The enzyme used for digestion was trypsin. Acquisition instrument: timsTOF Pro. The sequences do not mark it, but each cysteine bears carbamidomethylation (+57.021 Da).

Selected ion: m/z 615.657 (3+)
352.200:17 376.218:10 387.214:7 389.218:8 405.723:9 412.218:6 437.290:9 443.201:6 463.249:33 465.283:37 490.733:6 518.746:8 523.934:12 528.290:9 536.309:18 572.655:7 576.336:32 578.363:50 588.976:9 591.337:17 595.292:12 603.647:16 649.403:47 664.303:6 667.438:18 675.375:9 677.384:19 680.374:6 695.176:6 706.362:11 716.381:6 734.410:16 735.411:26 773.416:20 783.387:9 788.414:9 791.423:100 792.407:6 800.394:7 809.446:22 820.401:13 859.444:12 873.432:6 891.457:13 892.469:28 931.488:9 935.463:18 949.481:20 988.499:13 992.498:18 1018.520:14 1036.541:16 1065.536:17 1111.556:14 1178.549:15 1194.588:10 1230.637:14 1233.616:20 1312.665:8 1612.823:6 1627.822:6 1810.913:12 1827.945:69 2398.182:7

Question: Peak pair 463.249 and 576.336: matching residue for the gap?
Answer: Spacing 113.087 -> leucine or isoleucine (L/I), residue mass 113.084.

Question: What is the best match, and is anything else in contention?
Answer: ITHLIACSGTGGTISGTAK
Confidence: 99%

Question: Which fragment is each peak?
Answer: b3 352.20 | y4 376.22 | y9-H2O 2+ 387.21 | a4 437.29 | y5 463.25 | b4 465.28 | y6 576.34 | b5 578.36 | b6 649.40 | y7 677.38 | y8-H2O 716.38 | y8 734.41 | y9-H2O 773.42 | y9 791.42 | b7 809.45 | y10 892.47 | y11-H2O 931.49 | b9-H2O 935.46 | y11 949.48 | y12-H2O 1018.52 | y12 1036.54 | b11 1111.56 | y13-H2O 1178.55 | y17-H2O 1612.82 | b17 1627.82

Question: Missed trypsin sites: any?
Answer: Missed sites: 0.

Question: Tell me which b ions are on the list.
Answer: b3, b4, b5, b6, b7, b11 and b17.

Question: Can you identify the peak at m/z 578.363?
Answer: The peak at m/z 578.363 is the ion b5, which here means the first 5 residues (ITHLI), charge 1+.